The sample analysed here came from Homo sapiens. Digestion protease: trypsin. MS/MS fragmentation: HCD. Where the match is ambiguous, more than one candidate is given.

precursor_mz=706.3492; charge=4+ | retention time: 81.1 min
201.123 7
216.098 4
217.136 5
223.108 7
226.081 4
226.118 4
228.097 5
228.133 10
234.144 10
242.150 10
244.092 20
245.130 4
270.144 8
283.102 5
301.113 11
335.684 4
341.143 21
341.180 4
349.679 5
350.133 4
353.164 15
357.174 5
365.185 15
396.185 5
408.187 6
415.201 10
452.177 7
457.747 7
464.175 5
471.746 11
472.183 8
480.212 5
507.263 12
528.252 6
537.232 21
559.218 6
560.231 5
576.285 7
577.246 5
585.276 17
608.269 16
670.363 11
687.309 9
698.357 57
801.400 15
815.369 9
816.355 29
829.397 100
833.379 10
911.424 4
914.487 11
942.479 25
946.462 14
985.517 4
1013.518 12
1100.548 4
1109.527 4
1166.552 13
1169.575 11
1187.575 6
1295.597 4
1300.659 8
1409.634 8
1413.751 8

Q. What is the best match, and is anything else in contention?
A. NRQEGLMIASSLLNEGYLQPAGDMSK, probability 99%

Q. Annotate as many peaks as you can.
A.
y2: 234.144
y3: 365.185
y4: 480.212
y5: 537.232
y6: 608.269
y7^2: 353.164
y8: 833.379
y9: 946.462
y10: 1109.527
y11: 1166.552
y12: 1295.597
y13: 1409.634
b4: 528.252
b5: 585.276
b6: 698.357
b6^2: 349.679
b7: 829.397
b7^2: 415.201
b8: 942.479
b8^2: 471.746
b9: 1013.518
b9^2: 507.263
b10: 1100.548
b11: 1187.575
b12: 1300.659
b13: 1413.751
y7-H2O: 687.309
y8-H2O: 815.369
y8-NH3: 816.355
y8-H2O^2: 408.187
b11-H2O: 1169.575
a6: 670.363
a7: 801.400
a8: 914.487
a9: 985.517
internal SL: 201.123
internal NE-CO: 216.098
internal LM-CO: 217.136
internal NE-H2O: 226.081
internal QP: 226.118
internal LN: 228.133
internal LQ: 242.150
internal NE: 244.092
internal LM: 245.130
internal NEG-H2O: 283.102
internal NEG: 301.113
internal PAGD: 341.143
internal EGY: 350.133
internal LNE: 357.174
internal NEGY: 464.175
internal PAGDM: 472.183
internal PAGDMS: 559.218

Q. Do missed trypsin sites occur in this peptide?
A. It contains 1, located after R2.

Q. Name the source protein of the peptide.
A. Pleckstrin (PLEK, P08567), residues 173 to 198.

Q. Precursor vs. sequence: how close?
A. The m/z should be 706.3507 in theory, so the error is -2.2 ppm.

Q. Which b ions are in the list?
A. b4, b5, b6, b7, b8, b9, b10, b11, b12 and b13.